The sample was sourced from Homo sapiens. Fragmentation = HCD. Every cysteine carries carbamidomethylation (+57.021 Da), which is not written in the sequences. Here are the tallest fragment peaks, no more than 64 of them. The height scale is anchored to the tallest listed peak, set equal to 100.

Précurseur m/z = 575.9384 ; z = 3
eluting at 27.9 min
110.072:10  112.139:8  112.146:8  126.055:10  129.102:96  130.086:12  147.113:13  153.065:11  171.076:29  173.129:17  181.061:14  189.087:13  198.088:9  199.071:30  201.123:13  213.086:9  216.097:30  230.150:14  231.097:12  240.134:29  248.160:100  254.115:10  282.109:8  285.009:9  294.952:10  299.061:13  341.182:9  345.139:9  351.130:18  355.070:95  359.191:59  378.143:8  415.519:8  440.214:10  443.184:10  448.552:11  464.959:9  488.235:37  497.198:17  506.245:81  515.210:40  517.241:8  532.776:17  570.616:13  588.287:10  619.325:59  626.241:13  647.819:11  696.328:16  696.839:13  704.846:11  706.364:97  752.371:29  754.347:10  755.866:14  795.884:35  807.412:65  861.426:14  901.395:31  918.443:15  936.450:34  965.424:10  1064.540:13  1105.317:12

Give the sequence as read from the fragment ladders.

The precursor, m/z 575.9384 with charge state 3+, has neutral mass 1724.793 Da.

The y series is read from the C-terminus and starts from water plus a proton (19.018):
y1 147.113: +128.095 = K
y2 248.160: +101.047 = T
y4 506.245: +258.085 = a mass that would fit E + E
y5 619.325: +113.080 = L/I
y6 706.364: +87.039 = S
y7 807.412: +101.048 = T
y8 936.450: +129.038 = E
y9 1064.540: +128.090 = K
Whole peptide (MH+) minus the last y ion: 661.26 = a gap (residues unknown)

Putting the steps together: [661.26]KETSL[258.085]TK. This is not a full sequence. L is written for L/I.

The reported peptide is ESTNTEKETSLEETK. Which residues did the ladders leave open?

ESTNTE accounts for the 661.26 gap (calc. 661.255).
EE accounts for the 258.085 gap (calc. 258.085).
Calculated mass 1724.795 Da; observed 1724.793 Da.

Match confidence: 0.99
What each peak is: 147.113 y1 | 248.160 y2 | 506.245 y4 | 619.325 y5 | 706.364 y6 | 807.412 y7 | 936.450 y8 | 1064.540 y9 | 532.776 y9++ | 647.819 y11++ | 704.846 y12++ | 129.102 y1-H2O | 130.086 y1-NH3 | 230.150 y2-H2O | 359.191 y3-H2O | 488.235 y4-H2O | 918.443 y8-H2O | 588.287 y10-H2O++ | 696.328 y12-NH3++ | 199.071 b2-H2O | 515.210 b5-H2O | 901.395 b8-H2O | 189.087 a2 | 173.129 SL-CO internal | 198.088 TN-H2O internal | 201.123 SL internal | 213.086 TE-H2O internal | 216.097 TN internal | 231.097 TE internal | 345.139 NTE internal